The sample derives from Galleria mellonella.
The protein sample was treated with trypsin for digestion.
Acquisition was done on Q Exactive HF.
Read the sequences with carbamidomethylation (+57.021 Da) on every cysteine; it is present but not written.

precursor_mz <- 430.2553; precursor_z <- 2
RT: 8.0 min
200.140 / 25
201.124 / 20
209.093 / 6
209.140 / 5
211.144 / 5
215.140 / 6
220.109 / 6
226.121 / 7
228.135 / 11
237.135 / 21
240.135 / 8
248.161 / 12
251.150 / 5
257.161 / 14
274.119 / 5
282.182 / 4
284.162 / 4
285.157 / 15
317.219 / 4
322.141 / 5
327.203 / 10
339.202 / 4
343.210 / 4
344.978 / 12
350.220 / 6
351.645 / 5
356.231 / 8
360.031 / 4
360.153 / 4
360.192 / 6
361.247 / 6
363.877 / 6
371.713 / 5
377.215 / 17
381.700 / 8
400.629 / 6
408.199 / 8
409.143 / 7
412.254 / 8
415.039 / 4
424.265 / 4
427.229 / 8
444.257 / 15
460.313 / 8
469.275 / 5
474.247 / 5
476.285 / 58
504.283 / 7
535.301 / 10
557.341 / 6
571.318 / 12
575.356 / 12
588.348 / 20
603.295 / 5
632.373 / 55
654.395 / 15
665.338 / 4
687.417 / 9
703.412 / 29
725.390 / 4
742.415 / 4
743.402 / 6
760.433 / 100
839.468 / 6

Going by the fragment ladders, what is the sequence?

With m/z 430.2553 and charge 2+, the precursor has a neutral mass of 858.496 Da.

y ions, from the C-terminus, starting at water plus a proton (19.018):
y ion 377.215: +358.197 = residues not identified by this step
y ion 476.285: +99.070 = V
y ion 575.356: +99.071 = V
y ion 632.373: +57.017 = G
y ion 703.412: +71.039 = A
y ion 760.433: +57.021 = G
Beyond the last y ion, up to the whole peptide (MH+): 99.07 = V

Reading from the N-terminal end, the b series starts at a proton (1.007):
b ion 228.135: +227.128 = a gap that fits A + R, or L/I + N, or Q + V (order open)
b ion 285.157: +57.022 = G

The steps fix VGAGVV[358.197], where a mass stands for residues that they leave open.

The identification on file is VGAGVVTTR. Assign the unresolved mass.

Gap 358.197 -> TTR (358.196)
The whole peptide comes to 858.492 Da, against 858.496 measured.

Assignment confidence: 99%
Fragment assignments: 200.140: a3 | 201.124: internal VT | 228.135: b3 | 257.161: a4 | 285.157: b4 | 327.203: internal AGVV | 360.192: y3-NH3 | 371.713: y8-H2O 2+ | 377.215: y3 | 476.285: y4 | 557.341: y5-H2O | 575.356: y5 | 632.373: y6 | 703.412: y7 | 743.402: y8-NH3 | 760.433: y8